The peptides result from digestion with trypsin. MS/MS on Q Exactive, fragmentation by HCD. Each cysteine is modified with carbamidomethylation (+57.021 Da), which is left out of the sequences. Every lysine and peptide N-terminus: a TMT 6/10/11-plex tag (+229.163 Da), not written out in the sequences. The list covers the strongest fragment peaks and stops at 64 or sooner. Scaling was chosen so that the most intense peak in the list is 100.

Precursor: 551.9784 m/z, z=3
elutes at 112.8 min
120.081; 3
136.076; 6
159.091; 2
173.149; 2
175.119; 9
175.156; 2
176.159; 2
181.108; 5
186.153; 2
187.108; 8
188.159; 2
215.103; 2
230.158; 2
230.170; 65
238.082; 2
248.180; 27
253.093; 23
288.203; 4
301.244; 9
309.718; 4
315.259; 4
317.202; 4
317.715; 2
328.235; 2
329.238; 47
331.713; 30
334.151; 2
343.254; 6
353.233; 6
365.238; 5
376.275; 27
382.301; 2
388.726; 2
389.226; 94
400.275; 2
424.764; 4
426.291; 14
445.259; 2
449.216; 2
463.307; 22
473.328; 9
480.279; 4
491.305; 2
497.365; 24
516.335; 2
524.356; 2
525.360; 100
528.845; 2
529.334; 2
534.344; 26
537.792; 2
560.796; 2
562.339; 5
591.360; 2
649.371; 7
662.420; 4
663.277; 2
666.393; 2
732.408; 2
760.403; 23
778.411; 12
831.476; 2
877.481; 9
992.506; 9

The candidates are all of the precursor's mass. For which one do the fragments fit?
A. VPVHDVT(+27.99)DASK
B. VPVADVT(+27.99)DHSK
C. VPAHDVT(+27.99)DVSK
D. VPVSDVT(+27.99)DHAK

Pick A, VPVHDVT(+27.99)DASK.

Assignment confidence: 0.90
Peak labels:
- 525.360: b3
- 389.226: b5++
- 230.170: whole tag
- 329.238: b1
- 331.713: b4++
- 376.275: y1
- 534.344: y3
- 497.365: a3
- 760.403: y5-H2O
- 253.093: int(HD)
- 463.307: y2
- 426.291: b2
- 778.411: y5
- 877.481: y6
- 992.506: y7
- 301.244: a1
- 187.108: int(DV-CO)
- 649.371: y4
- 662.420: b4
- 516.335: y3-H2O
- 560.796: b8++
- 449.216: int(PVHD)
- 215.103: int(DV)